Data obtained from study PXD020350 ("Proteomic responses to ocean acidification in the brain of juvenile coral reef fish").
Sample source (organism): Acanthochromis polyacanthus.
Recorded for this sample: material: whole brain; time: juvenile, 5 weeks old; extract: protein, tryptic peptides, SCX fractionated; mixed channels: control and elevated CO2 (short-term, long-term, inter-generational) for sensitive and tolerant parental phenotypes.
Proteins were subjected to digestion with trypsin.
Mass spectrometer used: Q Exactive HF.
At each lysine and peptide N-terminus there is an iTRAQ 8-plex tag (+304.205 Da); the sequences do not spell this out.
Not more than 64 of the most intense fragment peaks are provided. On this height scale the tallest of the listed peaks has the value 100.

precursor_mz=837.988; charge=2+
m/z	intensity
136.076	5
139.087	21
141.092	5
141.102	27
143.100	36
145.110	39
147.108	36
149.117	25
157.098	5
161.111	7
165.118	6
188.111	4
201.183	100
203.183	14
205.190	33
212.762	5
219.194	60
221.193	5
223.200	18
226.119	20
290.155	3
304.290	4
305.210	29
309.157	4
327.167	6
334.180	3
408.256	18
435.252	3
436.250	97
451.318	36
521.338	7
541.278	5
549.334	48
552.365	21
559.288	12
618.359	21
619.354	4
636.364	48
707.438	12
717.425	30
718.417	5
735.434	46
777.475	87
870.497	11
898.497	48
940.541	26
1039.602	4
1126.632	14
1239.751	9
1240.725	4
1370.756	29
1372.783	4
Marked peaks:
| m/z | ion |
|---|---|
| 451.318 | y1 +K |
| 552.365 | y2 +T |
| 777.475 | y4 +PQ |
| 940.541 | y5 +Y |
| 1039.602 | y6 +V |
| 1126.632 | y7 +S |
| 436.250 | b1 +M |
| 549.334 | b2 +L |
| 636.364 | b3 +S |
| 735.434 | b4 +V |
| 898.497 | b5 +Y |
| 618.359 | b3-H2O |
| 717.425 | b4-H2O |
| 408.256 | a1 |
| 521.338 | a2 |
| 707.438 | a4 |
| 870.497 | a5 |
| 226.119 | PQ internal |
| 309.157 | PQT-H2O internal |
| 327.167 | PQT internal |
| 136.076 | immonium Y |
| 305.210 | tag ion |
Leading candidate: MLSVYPQTK
Est. probability: 99%
PTMs: only the fixed ones
Share of listed intensity explained: 55%
Backbone bonds with an ion: 7 of 8
Species: Acanthochromis polyacanthus
Order not shown by the fragments: P6-Q7